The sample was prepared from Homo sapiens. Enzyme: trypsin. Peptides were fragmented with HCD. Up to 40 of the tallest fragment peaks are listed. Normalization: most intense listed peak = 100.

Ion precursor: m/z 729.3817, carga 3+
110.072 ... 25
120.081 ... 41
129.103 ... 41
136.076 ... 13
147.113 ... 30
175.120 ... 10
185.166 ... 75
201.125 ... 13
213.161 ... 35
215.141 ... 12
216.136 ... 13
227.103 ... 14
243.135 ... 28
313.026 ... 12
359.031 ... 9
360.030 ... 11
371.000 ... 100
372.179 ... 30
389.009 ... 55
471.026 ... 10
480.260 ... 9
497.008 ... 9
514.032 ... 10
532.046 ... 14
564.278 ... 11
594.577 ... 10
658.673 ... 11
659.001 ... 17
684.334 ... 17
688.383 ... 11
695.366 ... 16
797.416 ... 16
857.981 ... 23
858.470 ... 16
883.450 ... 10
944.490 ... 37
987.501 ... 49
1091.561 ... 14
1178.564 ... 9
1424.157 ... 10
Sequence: IVSKDLTNSHFFLFDFQK - high, 90%
PTMs: none
Error: +1.1 ppm
Protein's organism: Homo sapiens
Neutral mass: 2185.123 Da
Stretches of unproven order: I1-V2, S3-H10, F14-Q17
Peak assignments: 147.113 (y1), 684.334 (y5), 797.416 (y6), 944.490 (y7), 1091.561 (y8), 987.501 (y16(2+)), 213.161 (b2), 695.366 (b12(2+)), 129.103 (y1-18), 185.166 (a2), 110.072 (imm. H), 120.081 (imm. F)